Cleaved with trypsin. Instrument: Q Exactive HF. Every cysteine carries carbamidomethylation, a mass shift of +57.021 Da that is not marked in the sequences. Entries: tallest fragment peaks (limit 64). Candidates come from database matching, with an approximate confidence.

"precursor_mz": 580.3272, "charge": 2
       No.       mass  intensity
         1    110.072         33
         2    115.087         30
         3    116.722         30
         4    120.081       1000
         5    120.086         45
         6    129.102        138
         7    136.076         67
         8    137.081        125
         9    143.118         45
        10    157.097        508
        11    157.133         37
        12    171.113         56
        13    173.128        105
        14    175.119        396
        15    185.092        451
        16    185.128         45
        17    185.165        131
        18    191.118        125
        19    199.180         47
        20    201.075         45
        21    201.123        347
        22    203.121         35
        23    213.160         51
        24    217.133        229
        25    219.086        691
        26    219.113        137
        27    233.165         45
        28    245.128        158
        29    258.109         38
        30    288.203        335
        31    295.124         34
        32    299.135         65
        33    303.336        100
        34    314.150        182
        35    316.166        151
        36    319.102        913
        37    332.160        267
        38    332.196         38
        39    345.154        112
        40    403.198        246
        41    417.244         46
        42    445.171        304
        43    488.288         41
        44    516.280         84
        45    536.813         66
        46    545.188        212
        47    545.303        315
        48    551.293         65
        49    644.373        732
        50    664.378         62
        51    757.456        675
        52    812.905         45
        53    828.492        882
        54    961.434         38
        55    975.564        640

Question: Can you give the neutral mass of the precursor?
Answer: Neutral mass = 2 × (m/z − 1.00728) = 1158.640 Da.

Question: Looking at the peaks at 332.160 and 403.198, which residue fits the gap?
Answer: gap=71.038; residue=alanine (A); residue mass=71.037

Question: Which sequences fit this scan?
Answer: SPFALVQEIR (very high, 99%)

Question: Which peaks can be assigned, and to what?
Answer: 120.081 [Imm-F], 828.492 [y7], 644.373 [y5], 757.456 [y6], 975.564 [y8], 157.097 [a2], 185.092 [b2], 175.119 [y1], 288.203 [y2], 545.303 [y4], 332.160 [b3], 403.198 [b4], 217.133 [PF-CO internal], 314.150 [b3-H2O], 245.128 [PF internal], 316.166 [PFA internal], 219.113 [FA internal], 185.165 [LV-CO internal], 191.118 [FA-CO internal], 516.280 [b5], 536.813 [y9++], 213.160 [LV internal], 417.244 [y3], 185.128 [AL internal], 488.288 [y8++], 258.109 [QE internal], 332.196 [FAL internal], 157.133 [AL-CO internal]

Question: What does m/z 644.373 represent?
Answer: m/z 644.373 represents y5, namely the last 5 residues (VQEIR), charge 1+.

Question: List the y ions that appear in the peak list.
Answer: y1, y2, y3, y4, y5, y6, y7, y8 and y9.